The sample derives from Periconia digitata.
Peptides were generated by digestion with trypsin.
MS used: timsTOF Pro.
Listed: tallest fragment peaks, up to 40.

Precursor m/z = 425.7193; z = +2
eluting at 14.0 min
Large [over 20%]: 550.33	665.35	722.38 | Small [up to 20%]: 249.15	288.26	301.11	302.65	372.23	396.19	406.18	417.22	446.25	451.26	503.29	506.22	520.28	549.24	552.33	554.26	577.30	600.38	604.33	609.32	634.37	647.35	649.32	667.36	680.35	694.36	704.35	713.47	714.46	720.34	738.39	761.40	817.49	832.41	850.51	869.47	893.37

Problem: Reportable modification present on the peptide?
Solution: No, there is none to report.

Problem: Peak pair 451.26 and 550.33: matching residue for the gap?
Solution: The separation is 99.07, consistent with valine (V) at residue mass 99.07.

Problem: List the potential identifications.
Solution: {"GAGDVYLR": "confident, 99%"}

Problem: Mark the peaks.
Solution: 301.11 [b4+]; 451.26 [y3+]; 550.33 [y4+]; 647.35 [y5-H2O+]; 665.35 [y5+]; 704.35 [y6-H2O+]; 722.38 [y6+]

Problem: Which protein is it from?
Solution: 3'(2'),5'-bisphosphate nucleotidase (PDIGIT_LOCUS3523, A0A9W4U6U9), residues 341 to 348.

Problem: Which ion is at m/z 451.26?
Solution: m/z 451.26 is assigned as y3+, that is, the last 3 residues (YLR), charge 1+.

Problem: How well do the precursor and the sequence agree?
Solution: Computed m/z 425.7245, giving -12.2 ppm error.

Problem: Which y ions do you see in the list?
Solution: y3, y4, y5 and y6.